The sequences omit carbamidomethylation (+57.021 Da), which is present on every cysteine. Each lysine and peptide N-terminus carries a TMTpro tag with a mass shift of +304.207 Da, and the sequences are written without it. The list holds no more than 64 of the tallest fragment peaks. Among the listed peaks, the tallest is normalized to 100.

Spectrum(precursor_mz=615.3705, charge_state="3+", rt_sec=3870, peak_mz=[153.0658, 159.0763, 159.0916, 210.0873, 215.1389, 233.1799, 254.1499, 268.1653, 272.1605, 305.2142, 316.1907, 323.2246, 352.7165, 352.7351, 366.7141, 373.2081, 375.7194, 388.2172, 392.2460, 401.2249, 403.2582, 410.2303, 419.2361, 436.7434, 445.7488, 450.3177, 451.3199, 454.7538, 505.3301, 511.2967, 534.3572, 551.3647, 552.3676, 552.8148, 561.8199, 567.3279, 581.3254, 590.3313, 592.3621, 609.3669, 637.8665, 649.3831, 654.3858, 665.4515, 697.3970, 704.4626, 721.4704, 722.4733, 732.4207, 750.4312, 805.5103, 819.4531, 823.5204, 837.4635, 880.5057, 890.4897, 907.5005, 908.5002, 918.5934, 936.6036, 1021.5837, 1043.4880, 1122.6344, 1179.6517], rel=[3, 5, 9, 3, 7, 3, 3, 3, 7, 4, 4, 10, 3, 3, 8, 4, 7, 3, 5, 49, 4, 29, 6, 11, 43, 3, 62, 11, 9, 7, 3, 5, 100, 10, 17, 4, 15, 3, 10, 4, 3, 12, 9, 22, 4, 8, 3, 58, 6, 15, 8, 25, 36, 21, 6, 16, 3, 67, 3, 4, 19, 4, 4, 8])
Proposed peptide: SLSGTSALTGLTK
How sure: 0.99
Monoisotopic mass: 1843.0912 Da
Error: -0.8 ppm
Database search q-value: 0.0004
Organism: Mus musculus
Termini: one end was not made by the enzyme
Residues whose order the peaks leave open: none
Matched peaks: 159.08 -> int(GT) | 215.14 -> int(LT) | 254.15 -> int(SAL-H2O) | 272.16 -> int(SAL) | 305.21 -> intact tag | 352.74 -> y4-H2O²⁺ | 373.21 -> int(TSAL) | 392.25 -> b1 | 403.26 -> y5-H2O²⁺ | 451.32 -> y1 | 505.33 -> b2 | 534.36 -> y2-H2O | 552.37 -> y2 | 592.36 -> b3 | 609.37 -> parent-H2O³⁺ | 649.38 -> b4 | 665.45 -> y3 | 704.46 -> y4-H2O | 722.47 -> y4 | 732.42 -> b5-H2O | 750.43 -> b5 | 805.51 -> y5-H2O | 819.45 -> b6-H2O | 823.52 -> y5 | 837.46 -> b6 | 880.51 -> a7 | 890.49 -> b7-H2O | 908.50 -> b7 | 918.59 -> y6-H2O | 936.60 -> y6 | 1021.58 -> b8 | 1122.63 -> b9 | 1179.65 -> b10

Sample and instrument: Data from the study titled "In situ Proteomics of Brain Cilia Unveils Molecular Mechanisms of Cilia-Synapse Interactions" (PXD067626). Source organism: Mus musculus. Sample conditions: extract: streptavidin-enriched biotinylated proteins; fraction: fraction 10. Protein digestion was performed with trypsin. The method of fragmentation was HCD.